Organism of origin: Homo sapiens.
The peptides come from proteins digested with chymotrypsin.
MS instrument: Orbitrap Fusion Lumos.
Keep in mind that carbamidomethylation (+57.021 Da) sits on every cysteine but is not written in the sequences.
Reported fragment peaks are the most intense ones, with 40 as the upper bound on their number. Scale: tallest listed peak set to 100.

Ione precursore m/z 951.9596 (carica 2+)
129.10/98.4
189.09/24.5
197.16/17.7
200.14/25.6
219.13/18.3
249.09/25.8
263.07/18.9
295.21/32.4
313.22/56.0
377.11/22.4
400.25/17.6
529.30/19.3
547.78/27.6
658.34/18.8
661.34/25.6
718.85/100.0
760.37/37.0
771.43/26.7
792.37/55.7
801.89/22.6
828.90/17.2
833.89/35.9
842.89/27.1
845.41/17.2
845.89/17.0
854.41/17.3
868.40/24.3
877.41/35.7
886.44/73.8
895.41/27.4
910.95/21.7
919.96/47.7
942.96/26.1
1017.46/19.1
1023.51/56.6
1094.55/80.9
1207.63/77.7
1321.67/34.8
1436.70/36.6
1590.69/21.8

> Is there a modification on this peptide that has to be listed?
Yes, the peptide bears oxidation on M14.

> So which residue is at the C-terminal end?
L/I = leucine or isoleucine.

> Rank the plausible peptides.
1. KAISEELDHALNDM[Oxidation]TSI (0.99)

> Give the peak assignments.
[(189.09, "internal TS"), (200.14, "b2"), (219.13, "y2"), (249.09, "internal M[Oxidation]T"), (263.07, "internal DM[Oxidation]"), (295.21, "b3-H2O"), (313.22, "b3"), (377.11, "internal NDM[Oxidation]"), (400.25, "b4"), (529.30, "b5"), (547.78, "b10++"), (658.34, "b6"), (661.34, "b12++"), (718.85, "b13++"), (771.43, "b7"), (792.37, "b14++"), (833.89, "b15-H2O++"), (842.89, "b15++"), (877.41, "b16-H2O++"), (919.96, "precursor-CH4SO++"), (942.96, "precursor-H2O++"), (1017.46, "y9"), (1023.51, "b9"), (1094.55, "b10"), (1207.63, "b11"), (1321.67, "b12"), (1436.70, "b13"), (1590.69, "y14")]

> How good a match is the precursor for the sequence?
The calculated m/z is 951.9593, so the error is +0.3 ppm.

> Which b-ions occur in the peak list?
b2, b3, b4, b5, b6, b7, b9, b10, b11, b12, b13, b14 and b15.

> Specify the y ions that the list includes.
y2, y9 and y14.

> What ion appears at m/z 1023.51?
m/z 1023.51 is assigned as b9, that is, the first 9 residues (KAISEELDH), charge 1+.